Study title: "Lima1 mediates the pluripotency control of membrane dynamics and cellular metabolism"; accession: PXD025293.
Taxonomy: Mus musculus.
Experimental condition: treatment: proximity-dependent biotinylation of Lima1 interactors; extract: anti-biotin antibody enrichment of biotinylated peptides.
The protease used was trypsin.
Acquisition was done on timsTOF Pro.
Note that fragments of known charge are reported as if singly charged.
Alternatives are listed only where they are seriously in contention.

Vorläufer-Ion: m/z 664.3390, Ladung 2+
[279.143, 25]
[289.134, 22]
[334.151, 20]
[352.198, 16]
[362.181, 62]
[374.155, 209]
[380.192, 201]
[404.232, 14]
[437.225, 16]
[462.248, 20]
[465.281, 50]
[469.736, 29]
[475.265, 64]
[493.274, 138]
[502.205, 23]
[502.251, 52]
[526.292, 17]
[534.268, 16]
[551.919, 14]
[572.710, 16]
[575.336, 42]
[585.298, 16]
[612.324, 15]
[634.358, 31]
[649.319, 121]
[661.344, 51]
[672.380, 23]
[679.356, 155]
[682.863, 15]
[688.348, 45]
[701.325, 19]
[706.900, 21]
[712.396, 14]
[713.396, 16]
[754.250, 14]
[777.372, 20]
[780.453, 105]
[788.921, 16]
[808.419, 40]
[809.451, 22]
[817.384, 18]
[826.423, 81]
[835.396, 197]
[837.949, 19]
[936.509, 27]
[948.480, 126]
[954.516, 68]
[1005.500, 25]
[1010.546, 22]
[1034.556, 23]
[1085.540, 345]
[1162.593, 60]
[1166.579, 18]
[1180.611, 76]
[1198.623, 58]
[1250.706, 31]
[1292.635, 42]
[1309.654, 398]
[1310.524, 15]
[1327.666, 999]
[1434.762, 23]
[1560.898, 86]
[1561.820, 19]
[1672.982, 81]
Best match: EIHLPSLPM[Oxidation]M[Oxidation]K
Assignment confidence: 90%
Chemical formula: C58H98N14O17S2 | Theoretical neutral mass: 1326.6676 Da | Precursor error: -3.1 ppm | Share of listed intensity explained: 51% | Bond coverage: 4 of 10 | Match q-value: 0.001 | Protein match: F-box and WD-40 domain protein 19 (Fbxw19, Q8C2W8) | Location: 2-12 | Stretches of unproven order: P5-K11
Ions assigned:
[279.143, 25] "unknown"
[289.134, 22] "unknown"
[334.151, 20] "unknown"
[352.198, 16] "a3"
[362.181, 62] "b3-H2O"
[374.155, 209] "unknown"
[380.192, 201] "b3"
[404.232, 14] "unknown"
[437.225, 16] "unknown"
[462.248, 20] "unknown"
[465.281, 50] "a4"
[469.736, 29] "unknown"
[475.265, 64] "b4-H2O"
[493.274, 138] "b4"
[502.205, 23] "unknown"
[502.251, 52] "unknown"
[526.292, 17] "unknown"
[534.268, 16] "y9-H2O^2"
[551.919, 14] "unknown"
[572.710, 16] "unknown"
[575.336, 42] "unknown"
[585.298, 16] "unknown"
[612.324, 15] "unknown"
[634.358, 31] "unknown"
[649.319, 121] "unknown"
[661.344, 51] "unknown"
[672.380, 23] "unknown"
[679.356, 155] "unknown"
[682.863, 15] "unknown"
[688.348, 45] "unknown"
[701.325, 19] "unknown"
[706.900, 21] "unknown"
[712.396, 14] "unknown"
[713.396, 16] "unknown"
[754.250, 14] "unknown"
[777.372, 20] "unknown"
[780.453, 105] "unknown"
[788.921, 16] "unknown"
[808.419, 40] "unknown"
[809.451, 22] "unknown"
[817.384, 18] "y7-H2O"
[826.423, 81] "unknown"
[835.396, 197] "y7"
[837.949, 19] "unknown"
[936.509, 27] "unknown"
[948.480, 126] "y8"
[954.516, 68] "unknown"
[1005.500, 25] "unknown"
[1010.546, 22] "unknown"
[1034.556, 23] "unknown"
[1085.540, 345] "y9"
[1162.593, 60] "unknown"
[1166.579, 18] "unknown"
[1180.611, 76] "y10-H2O"
[1198.623, 58] "y10"
[1250.706, 31] "unknown"
[1292.635, 42] "unknown"
[1309.654, 398] "unknown"
[1310.524, 15] "unknown"
[1327.666, 999] "precursor"
[1434.762, 23] "unknown"
[1560.898, 86] "unknown"
[1561.820, 19] "unknown"
[1672.982, 81] "unknown"